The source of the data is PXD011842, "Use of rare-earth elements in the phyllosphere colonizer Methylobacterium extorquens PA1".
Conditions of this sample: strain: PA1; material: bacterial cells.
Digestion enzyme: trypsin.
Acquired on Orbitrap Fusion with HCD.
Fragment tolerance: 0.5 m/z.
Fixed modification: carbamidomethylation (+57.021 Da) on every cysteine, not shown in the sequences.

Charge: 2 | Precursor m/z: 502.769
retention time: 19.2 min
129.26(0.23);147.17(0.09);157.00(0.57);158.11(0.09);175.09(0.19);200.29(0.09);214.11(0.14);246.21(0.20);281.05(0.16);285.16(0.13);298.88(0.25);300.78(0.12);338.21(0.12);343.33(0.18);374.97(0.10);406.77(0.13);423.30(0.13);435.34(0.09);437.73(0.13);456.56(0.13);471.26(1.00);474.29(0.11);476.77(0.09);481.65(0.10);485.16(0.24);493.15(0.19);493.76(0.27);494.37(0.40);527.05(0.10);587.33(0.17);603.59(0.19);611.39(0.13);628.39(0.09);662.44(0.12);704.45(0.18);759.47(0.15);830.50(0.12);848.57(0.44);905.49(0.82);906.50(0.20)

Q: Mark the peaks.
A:
| m/z | ion |
|---|---|
| 175.09 | y1 |
| 246.21 | y2 |
| 662.44 | y6 |
| 848.57 | y8 |
| 343.33 | b3 |
| 628.39 | b6 |
| 759.47 | b7 |
| 830.50 | b8 |
| 611.39 | b6-NH3 |
| 129.26 | a1 |
| 200.29 | a2 |
| 493.76 | parent-H2O^2+ |

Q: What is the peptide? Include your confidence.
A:
1. RADLATMAR (99%)

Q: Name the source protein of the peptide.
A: DNA replication and repair protein RecF (recF, A0A2N9AHT3), residues 449 to 457.

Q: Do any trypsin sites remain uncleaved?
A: The sequence shows 1: after R1.